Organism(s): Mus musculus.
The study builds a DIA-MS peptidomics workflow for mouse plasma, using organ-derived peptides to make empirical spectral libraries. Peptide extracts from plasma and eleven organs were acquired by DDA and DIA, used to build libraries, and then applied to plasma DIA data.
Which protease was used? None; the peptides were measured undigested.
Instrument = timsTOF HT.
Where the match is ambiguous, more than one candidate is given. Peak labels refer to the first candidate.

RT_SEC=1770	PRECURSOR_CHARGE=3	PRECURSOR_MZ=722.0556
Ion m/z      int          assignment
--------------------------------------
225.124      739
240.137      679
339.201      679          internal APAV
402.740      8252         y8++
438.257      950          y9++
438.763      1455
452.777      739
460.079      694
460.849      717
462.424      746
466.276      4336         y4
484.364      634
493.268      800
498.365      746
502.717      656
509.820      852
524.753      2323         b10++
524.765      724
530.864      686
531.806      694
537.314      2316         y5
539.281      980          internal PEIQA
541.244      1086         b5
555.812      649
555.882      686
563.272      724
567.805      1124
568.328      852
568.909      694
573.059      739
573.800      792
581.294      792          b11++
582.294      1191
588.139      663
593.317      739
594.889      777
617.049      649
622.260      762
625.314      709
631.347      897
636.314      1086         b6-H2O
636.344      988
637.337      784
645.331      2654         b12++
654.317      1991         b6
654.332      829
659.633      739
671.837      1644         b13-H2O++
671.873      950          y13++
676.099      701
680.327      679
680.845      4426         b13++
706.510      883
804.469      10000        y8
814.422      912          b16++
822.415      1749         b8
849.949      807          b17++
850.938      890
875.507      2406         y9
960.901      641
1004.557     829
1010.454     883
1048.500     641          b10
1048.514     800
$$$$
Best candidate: SQTHSLPAPEIQAPAVAPPRP, 0.90
Formula: C96H154N28O29
Explained intensity: 60%
From protein: Neurosecretory protein VGF (Vgf, Q0VGU4)